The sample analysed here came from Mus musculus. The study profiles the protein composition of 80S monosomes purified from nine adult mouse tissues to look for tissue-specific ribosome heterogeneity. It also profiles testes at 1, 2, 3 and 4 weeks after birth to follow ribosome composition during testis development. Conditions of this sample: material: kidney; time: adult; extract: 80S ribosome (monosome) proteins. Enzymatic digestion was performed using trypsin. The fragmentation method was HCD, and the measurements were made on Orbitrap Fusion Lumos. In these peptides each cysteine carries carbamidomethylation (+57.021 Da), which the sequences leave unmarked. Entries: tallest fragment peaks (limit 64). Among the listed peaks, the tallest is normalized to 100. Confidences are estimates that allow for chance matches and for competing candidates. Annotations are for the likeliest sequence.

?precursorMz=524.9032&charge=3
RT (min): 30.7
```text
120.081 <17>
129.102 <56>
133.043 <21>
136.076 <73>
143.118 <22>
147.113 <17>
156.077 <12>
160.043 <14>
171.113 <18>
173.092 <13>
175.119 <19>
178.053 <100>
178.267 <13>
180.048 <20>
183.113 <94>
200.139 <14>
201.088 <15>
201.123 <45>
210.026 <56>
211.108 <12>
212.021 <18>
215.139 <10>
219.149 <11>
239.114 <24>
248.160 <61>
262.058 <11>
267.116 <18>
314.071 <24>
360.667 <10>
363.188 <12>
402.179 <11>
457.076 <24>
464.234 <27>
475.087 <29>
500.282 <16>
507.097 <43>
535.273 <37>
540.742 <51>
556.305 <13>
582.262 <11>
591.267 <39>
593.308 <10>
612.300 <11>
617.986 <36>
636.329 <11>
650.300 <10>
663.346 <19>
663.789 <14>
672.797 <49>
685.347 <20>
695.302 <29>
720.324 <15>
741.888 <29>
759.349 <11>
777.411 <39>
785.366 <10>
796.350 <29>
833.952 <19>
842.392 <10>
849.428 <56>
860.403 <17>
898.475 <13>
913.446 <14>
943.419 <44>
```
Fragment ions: imm(F) (120.081), y1-18 (129.102), imm(C(cam)) (133.043), imm(Y) (136.076), y1 (147.113), y3-18(2+) (173.092), a2 (201.123), b2-18 (211.108), y2 (248.160), y3 (363.188), int(YTH) (402.179), y4 (464.234), y5 (535.273), y9(2+) (540.742), y10-18(2+) (582.262), y10(2+) (591.267), y11-18(2+) (663.789), y11(2+) (672.797), y6 (695.302), b6-18 (759.349), y7 (796.350), y8 (943.419)
Top hit: EVYTHFTCATDTK
Match probability: 99%
Molecular formula: C68H101N17O24S
Source protein: Guanine nucleotide-binding protein G(i) subunit alpha-3 (Gnai3, Q9DC51)
Position in protein: 318-330
Residues the ladder does not order: E1-V2